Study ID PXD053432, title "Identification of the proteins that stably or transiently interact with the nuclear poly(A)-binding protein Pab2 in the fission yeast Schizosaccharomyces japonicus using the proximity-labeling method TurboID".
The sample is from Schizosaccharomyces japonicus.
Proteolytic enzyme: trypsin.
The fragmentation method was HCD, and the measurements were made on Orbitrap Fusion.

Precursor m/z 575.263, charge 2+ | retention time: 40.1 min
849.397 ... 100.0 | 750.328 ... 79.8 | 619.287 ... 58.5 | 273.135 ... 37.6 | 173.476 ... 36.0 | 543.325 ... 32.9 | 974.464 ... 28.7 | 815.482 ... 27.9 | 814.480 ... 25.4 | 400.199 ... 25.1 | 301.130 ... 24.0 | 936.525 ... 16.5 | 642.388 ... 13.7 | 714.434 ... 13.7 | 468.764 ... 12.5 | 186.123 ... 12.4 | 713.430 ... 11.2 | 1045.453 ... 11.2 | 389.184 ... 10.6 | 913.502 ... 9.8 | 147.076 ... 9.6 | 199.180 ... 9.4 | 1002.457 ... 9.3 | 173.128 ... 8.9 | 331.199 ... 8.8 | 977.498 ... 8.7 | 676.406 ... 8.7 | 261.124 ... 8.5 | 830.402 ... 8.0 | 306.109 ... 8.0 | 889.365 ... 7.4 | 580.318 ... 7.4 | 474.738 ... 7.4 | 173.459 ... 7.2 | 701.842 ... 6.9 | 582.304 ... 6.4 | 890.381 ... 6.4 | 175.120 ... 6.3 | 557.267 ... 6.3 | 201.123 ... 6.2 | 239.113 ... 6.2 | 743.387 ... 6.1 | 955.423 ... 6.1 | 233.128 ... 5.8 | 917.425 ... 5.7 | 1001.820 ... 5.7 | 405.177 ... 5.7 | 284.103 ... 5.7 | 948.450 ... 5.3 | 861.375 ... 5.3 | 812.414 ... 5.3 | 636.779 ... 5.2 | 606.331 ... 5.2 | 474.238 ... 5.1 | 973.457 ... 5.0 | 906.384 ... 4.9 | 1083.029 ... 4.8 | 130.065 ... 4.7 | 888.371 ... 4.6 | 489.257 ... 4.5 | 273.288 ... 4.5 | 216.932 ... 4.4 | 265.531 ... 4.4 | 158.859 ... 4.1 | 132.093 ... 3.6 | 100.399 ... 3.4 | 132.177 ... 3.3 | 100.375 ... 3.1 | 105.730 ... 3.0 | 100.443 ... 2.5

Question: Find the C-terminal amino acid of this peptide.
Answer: Arginine, symbol R.

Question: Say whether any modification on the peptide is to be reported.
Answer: Nope.

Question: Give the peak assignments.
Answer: 175.120 y1, 273.135 a2, 284.103 b2-17, 301.130 b2, 400.199 b3, 619.287 y5, 750.328 y6, 849.397 y7

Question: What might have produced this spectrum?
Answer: NWVMPESMR, highly likely

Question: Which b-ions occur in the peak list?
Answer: b2 and b3.

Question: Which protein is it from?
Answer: RNA-binding protein (slr1, B6JXA2), residues 356 to 364.

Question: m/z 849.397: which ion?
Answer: At m/z 849.397 the ion is y7, which denotes the last 7 residues (VMPESMR), charge 1+.

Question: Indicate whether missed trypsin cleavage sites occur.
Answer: Count: 0.